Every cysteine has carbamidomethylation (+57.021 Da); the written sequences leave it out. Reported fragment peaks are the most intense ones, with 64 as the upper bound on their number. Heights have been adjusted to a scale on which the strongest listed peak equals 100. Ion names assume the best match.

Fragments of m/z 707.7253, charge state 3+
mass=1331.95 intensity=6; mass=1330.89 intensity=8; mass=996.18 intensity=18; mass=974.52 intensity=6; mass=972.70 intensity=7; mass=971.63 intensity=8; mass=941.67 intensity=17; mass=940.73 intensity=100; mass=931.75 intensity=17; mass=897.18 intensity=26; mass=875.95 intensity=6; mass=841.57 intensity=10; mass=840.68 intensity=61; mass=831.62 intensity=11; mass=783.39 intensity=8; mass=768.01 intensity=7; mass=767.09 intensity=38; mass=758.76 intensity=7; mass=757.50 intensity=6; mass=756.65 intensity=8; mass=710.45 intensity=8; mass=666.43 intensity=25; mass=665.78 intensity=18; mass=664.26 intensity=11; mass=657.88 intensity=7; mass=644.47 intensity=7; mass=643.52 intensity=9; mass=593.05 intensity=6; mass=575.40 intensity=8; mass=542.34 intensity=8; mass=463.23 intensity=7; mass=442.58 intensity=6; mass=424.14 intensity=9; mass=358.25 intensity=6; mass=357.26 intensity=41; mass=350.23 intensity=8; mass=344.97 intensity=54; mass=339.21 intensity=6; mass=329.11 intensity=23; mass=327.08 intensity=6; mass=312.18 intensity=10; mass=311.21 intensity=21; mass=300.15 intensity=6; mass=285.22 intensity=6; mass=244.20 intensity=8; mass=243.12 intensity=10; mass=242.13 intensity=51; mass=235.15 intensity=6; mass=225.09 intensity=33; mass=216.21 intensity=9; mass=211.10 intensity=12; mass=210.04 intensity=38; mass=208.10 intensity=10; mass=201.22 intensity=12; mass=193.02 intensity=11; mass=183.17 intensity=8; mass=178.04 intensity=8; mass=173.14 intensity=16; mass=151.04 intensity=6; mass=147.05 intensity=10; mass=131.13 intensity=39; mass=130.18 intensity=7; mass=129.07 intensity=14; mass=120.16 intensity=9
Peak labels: 147.05 is y1; 357.26 is y3; 542.34 is y5; 643.52 is y6; 756.65 is y7; 971.63 is y9; 1330.89 is y12; 665.78 is y12++; 767.09 is y14++; 840.68 is y15++; 897.18 is y16++; 940.73 is y17++; 242.13 is b2; 329.11 is b3; 129.07 is y1-H2O; 339.21 is y3-H2O; 831.62 is y15-H2O++; 225.09 is b2-NH3; 311.21 is b3-H2O; 424.14 is b4-H2O; 931.75 is b17++ or y17-H2O++; 120.16 is imm. F; 358.25 is y3 13C; 1331.95 is y12 13C
Peptide: LQSLFDSPDFSKITGKPIK (0.99)
Molecular formula: C98H157N23O29; Error: +1.1 ppm; Share of listed intensity explained: 54%; Bonds covered: 11 of 18; Protein: Pigment epithelium-derived factor (SERPINF1, P36955); Location: 334-352; Observed mass: 2120.154 Da; Order not fixed by the main ion series: L1-Q2, D6-S7, P8-F10, S11-K12, G15-K16, P17-I18

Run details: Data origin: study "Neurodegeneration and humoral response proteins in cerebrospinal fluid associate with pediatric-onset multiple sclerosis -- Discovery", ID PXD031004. Organism of origin: Homo sapiens. Sample details: material: cerebrospinal fluid; time: first demyelinating attack. Digestion of the proteins employed trypsin. Mass spectrometer used: Orbitrap Fusion. Expect fragment mass errors of up to 0.5 m/z.